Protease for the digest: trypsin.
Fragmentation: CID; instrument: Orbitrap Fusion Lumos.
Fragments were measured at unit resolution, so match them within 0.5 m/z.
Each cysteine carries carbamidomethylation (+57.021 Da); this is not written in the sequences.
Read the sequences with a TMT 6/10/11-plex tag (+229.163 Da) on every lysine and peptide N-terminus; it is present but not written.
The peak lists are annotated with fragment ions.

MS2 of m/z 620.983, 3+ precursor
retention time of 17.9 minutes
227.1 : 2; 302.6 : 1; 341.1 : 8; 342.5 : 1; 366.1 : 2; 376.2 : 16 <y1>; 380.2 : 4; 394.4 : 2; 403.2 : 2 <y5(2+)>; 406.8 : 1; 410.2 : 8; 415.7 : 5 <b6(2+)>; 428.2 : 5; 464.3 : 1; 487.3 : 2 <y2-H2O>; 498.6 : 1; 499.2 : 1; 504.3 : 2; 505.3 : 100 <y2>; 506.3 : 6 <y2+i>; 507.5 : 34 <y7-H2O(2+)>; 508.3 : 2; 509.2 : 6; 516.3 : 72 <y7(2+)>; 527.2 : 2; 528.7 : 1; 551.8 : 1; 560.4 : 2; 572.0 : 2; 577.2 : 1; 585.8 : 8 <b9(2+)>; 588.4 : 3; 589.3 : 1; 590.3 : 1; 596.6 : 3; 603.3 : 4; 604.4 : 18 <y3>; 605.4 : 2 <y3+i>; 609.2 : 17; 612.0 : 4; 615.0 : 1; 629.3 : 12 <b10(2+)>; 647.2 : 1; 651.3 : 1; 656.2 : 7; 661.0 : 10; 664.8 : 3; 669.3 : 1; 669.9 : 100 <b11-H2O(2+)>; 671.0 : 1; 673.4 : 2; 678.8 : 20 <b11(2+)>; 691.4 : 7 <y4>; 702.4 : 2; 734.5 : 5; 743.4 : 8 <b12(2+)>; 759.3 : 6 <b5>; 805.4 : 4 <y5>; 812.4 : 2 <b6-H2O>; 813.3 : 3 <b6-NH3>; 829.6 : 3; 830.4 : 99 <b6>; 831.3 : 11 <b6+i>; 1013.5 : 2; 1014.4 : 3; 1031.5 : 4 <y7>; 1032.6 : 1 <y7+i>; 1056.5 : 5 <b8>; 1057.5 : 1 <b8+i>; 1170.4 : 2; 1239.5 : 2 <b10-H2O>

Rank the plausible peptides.
NEDNGAPENSVEK
Certainty: 99%
Competing matches: none in contention

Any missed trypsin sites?
It has none.

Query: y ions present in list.
y1, y2, y3, y4, y5 and y7.

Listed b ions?
b5, b6, b8, b9, b10, b11 and b12.